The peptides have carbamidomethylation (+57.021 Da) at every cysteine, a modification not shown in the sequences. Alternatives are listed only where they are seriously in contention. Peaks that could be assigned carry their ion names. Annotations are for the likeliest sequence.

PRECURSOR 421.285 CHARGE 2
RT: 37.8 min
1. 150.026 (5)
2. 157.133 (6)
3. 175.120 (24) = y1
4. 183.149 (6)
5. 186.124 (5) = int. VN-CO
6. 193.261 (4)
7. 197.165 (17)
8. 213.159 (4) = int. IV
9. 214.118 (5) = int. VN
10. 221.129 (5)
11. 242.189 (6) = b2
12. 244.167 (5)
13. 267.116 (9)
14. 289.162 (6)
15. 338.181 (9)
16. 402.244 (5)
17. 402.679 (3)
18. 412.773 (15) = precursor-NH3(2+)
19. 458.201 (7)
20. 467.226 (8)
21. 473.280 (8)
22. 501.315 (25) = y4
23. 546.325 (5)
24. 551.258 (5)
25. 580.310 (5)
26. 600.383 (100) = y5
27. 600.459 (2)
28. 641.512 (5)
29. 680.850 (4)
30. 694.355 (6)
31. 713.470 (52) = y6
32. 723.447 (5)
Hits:
#1 KIVNVLR: 95%
Modified residues: none; Elemental formula: C38H72N12O9; Calculated monoisotopic mass: 840.5545 Da; Bonds covered: 4 of 6; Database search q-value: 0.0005; From protein: CTP synthase (pyrG, O67353); Organism: Aquifex aeolicus; Neutral mass: 840.555 Da

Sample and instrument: Sample species: Aquifex aeolicus. Digestion protease: trypsin. For these measurements the instrument was Q Exactive and fragmentation was done by HCD.